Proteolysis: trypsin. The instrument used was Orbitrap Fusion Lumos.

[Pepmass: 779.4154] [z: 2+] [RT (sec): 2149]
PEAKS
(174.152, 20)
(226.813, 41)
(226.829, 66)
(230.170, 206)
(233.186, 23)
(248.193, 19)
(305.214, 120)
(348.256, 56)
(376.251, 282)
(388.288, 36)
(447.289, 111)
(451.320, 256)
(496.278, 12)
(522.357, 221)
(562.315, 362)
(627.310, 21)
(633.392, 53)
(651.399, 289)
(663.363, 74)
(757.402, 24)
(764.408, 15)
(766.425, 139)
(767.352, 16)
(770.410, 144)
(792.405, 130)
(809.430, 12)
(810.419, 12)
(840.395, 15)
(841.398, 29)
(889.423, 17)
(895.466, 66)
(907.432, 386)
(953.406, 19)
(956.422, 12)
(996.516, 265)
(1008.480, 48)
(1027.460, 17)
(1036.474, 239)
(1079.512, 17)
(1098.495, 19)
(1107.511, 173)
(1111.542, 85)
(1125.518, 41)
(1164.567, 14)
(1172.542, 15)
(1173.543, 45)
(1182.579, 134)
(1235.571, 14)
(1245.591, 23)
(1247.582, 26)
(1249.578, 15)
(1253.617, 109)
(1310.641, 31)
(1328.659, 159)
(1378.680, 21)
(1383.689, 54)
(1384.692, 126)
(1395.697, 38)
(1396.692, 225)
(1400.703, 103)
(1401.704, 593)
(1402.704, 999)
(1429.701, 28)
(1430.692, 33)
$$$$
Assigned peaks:
* 305.214 = cleaved tag
* 348.256 = a1
* 376.251 = b1
* 447.289 = b2
* 451.320 = y1
* 522.357 = y2
* 562.315 = b3
* 633.392 = y3-H2O
* 651.399 = y3
* 663.363 = b4
* 764.408 = a5
* 766.425 = y4
* 770.410 = prec-H2O²⁺
* 792.405 = b5
* 889.423 = b6-H2O
* 895.466 = y5
* 907.432 = b6
* 996.516 = y6
* 1008.480 = a7
* 1036.474 = b7
* 1079.512 = a8
* 1107.511 = b8
* 1111.542 = y7
* 1164.567 = y8-H2O
* 1182.579 = y8
Assignment: [TMTpro]-AADTEDEAK[TMTpro]
Probability correct: 0.99
Chemical formula: C53[13C]14H110N12[15N]4O25
Calculated mass: 1556.8179 Da
Mass error: -1.1 ppm
Intensity explained: 53%
Bond coverage: 8 of 8
Measured neutral mass: 1556.816 Da
Residues whose order the peaks leave open: none